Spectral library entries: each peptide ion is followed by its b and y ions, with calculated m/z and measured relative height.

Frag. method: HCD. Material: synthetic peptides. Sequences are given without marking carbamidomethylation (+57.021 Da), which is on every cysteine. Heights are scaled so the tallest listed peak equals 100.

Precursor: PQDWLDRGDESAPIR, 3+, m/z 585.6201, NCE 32
[844.416,5.6] y8
[829.400,77.9] y14^2+
[765.371,100.0] y13^2+
[707.857,58.5] y12^2+
[672.367,16.9] y6
[614.818,24.9] y11^2+
[558.276,15.1] y10^2+
[543.325,10.2] y5
[500.762,21.5] y9^2+
[456.222,5.0] b7^2+
[385.256,6.6] y3
[341.146,13.8] b3
[288.203,4.1] y2
[272.166,4.2] y5^2+
[226.119,32.3] b2
[175.119,43.0] y1

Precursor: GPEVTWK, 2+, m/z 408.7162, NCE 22
[759.404,1.6] y6
[670.320,1.8] b6
[662.351,100.0] y5
[533.308,54.2] y4
[484.240,3.1] b5
[434.240,39.7] y3
[383.193,8.3] b4
[380.205,80.8] y6^2+
[333.192,15.3] y2
[331.679,0.3] y5^2+
[284.124,30.7] b3
[155.081,47.2] b2
[147.113,11.4] y1

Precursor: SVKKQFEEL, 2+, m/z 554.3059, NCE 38
[976.510,4.9] b8
[921.504,54.3] y7
[847.467,16.1] b7
[793.409,35.9] y6
[718.425,15.1] b6
[571.356,38.0] b5
[488.759,12.6] b8^2+
[461.256,10.0] y7^2+
[443.298,12.8] b4
[424.237,7.1] b7^2+
[315.203,3.9] b3
[286.182,9.1] b5^2+
[261.145,12.2] y2
[187.108,55.9] b2
[132.102,100.0] y1

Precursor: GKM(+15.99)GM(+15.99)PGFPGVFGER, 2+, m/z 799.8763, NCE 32
[1266.594,6.7] y12
[1209.572,2.0] y11
[1062.537,100.0] y10
[965.484,7.8] y9
[908.462,7.9] y8
[838.359,2.3] b8
[771.366,1.7] y14^2+
[761.394,46.4] y7
[664.341,2.4] y6
[605.290,2.7] y11^2+
[537.216,5.1] b5
[531.772,2.4] y10^2+
[508.251,4.7] y4
[390.181,2.5] b4
[361.183,3.9] y3
[333.159,1.6] b3
[186.124,14.1] b2
[175.119,12.0] y1

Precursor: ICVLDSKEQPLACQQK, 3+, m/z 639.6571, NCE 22
[1073.530,5.0] b9
[902.440,16.1] y15^2+
[844.435,11.8] y7
[822.425,100.0] y14^2+
[772.891,46.7] y13^2+
[716.348,21.8] y12^2+
[658.835,8.5] y11^2+
[642.337,2.8] b11^2+
[585.795,5.3] b10^2+
[563.261,4.1] y4
[537.268,11.3] b9^2+
[486.274,3.2] b4
[422.721,12.2] y7^2+
[373.190,15.0] b3
[274.122,40.1] b2
[147.113,1.8] y1

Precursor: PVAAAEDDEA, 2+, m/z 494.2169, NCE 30
[898.379,10.5] b9
[769.336,100.0] b8
[654.309,40.6] b7
[539.282,46.6] b6
[410.240,79.7] b5
[339.203,60.2] b4
[268.166,58.3] b3
[219.098,10.5] y2
[197.128,33.6] b2

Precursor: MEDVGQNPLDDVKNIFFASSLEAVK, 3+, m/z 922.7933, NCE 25
[1325.710,8.9] y12
[1318.166,7.2] y24^2+
[1313.568,7.0] b12
[1253.645,44.4] y23^2+
[1211.667,4.2] y11
[1196.131,17.7] y22^2+
[1161.060,4.4] b21^2+
[1146.597,100.0] y21^2+
[1118.086,11.0] y20^2+
[1098.583,61.6] y10
[1054.057,39.4] y19^2+
[1017.485,5.9] b18^2+
[997.036,66.2] y18^2+
[951.515,46.3] y9
[908.433,12.7] b16^2+
[891.967,9.2] y16^2+
[834.898,23.3] b15^2+
[834.454,7.8] y15^2+
[804.446,29.1] y8
[778.357,15.2] b14^2+
[776.940,10.6] y14^2+
[774.309,22.2] b7
[733.409,23.0] y7
[727.406,14.3] y13^2+
[660.266,15.7] b6
[646.377,9.7] y6
[532.207,9.1] b5
[475.186,26.9] b4
[446.261,3.2] y4
[376.117,68.2] b3
[317.218,4.8] y3
[261.090,34.8] b2
[246.181,2.9] y2
[147.113,6.2] y1

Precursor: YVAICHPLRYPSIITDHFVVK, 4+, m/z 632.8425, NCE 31
[1041.551,7.6] y17^2+
[961.536,10.2] y16^2+
[958.536,4.3] y8
[893.007,40.4] y15^2+
[845.452,14.4] y7
[842.456,6.2] b14^2+
[789.100,16.0] y20^3+
[787.938,3.6] y13^2+
[785.914,3.4] b13^2+
[756.077,100.0] y19^3+
[744.404,7.1] y6
[732.398,10.7] y18^3+
[729.372,9.5] b12^2+
[709.888,3.3] y12^2+
[694.703,27.5] y17^3+
[679.684,4.6] b17^3+
[633.998,4.5] b16^3+
[629.377,11.3] y5
[628.356,5.1] y11^2+
[595.673,5.8] y15^3+
[555.797,1.9] b9^2+
[492.318,3.5] y4
[479.771,4.0] y8^2+
[425.222,2.4] b10^3+
[423.229,5.1] y7^2+
[345.250,4.1] y3
[334.176,10.2] b3
[263.139,29.4] b2
[246.181,10.2] y2
[173.128,6.5] y3^2+
[147.113,12.4] y1

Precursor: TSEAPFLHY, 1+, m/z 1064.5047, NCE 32
[963.457,1.4] y8
[883.431,12.8] b8
[876.425,2.3] y7
[747.382,11.5] y6
[746.372,10.1] b7
[676.345,46.1] y5
[633.288,11.3] b6
[579.293,5.0] y4
[486.219,8.6] b5
[432.224,20.4] y3
[389.167,16.2] b4
[319.140,100.0] y2
[318.130,12.2] b3
[189.087,5.3] b2
[182.081,0.6] y1

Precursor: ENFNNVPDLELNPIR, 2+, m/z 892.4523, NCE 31
[1540.812,0.3] y13
[1393.743,4.5] y12
[1279.700,4.4] y11
[1165.658,7.3] y10
[1066.589,100.0] y9
[969.536,2.8] y8
[854.509,12.4] y7
[741.425,3.1] y6
[718.315,3.9] b6
[619.247,3.1] b5
[612.383,5.1] y5
[583.332,0.2] y10^2+
[533.798,1.1] y9^2+
[505.204,1.2] b4
[499.299,3.2] y4
[391.161,1.8] b3
[385.256,6.3] y3
[288.203,0.2] y2
[244.093,6.2] b2
[175.119,1.9] y1

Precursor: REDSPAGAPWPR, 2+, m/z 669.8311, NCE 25
[1182.554,10.8] y11
[1164.543,6.5] b11
[1067.490,21.1] b10
[1053.511,4.8] y10
[938.484,79.6] y9
[851.452,6.0] y8
[784.358,16.2] b8
[626.341,4.7] y5
[555.304,4.7] y4
[488.210,18.8] b4
[441.209,3.9] b9^2+
[401.178,100.0] b3
[286.151,6.9] b2
[272.172,9.4] y2
[175.119,11.3] y1

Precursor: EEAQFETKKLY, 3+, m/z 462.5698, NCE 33
[928.514,23.1] y7
[781.445,20.8] y6
[652.403,38.6] y5
[628.830,2.6] y10^2+
[602.814,2.1] b10^2+
[564.308,30.1] y9^2+
[551.355,15.8] y4
[528.790,12.8] y8^2+
[464.761,71.2] y7^2+
[458.188,2.3] b4
[423.260,32.0] y3
[391.226,7.7] y6^2+
[326.705,22.2] y5^2+
[295.165,28.9] y2
[259.092,6.0] b2
[182.081,100.0] y1